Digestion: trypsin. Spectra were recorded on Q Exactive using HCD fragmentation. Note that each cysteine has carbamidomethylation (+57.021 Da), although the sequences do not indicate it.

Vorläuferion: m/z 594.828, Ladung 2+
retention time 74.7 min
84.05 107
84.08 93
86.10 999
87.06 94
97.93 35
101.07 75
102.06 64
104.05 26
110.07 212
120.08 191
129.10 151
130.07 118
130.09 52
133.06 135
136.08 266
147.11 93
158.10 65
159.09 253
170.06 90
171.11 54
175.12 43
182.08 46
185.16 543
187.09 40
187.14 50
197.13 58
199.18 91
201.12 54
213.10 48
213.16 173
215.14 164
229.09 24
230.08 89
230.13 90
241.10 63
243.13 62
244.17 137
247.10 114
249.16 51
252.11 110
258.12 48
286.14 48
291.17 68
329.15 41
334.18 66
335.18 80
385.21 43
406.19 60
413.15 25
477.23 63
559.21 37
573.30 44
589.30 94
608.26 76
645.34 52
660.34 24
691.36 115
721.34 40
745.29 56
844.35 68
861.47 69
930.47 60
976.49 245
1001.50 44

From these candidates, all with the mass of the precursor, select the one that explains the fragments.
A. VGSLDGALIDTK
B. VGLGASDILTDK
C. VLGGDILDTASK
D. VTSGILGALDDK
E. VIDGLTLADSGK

Chosen: E (VIDGLTLADSGK). For the b and y ions, the match counts are 1 for A, 1 for B, 3 for C, 2 for D and 9 for E.

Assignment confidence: 0.99
Assignments: y1 (147.11); y3 (291.17); y4 (406.19); y5 (477.23); y7 (691.36); y9 (861.47); y10 (976.49); b2 (213.16); b4 (385.21); y1-H2O (129.10); y1-NH3 (130.09); a2 (185.16); IDG internal (286.14); immonium K-NH3 (84.08); immonium L/I (86.10)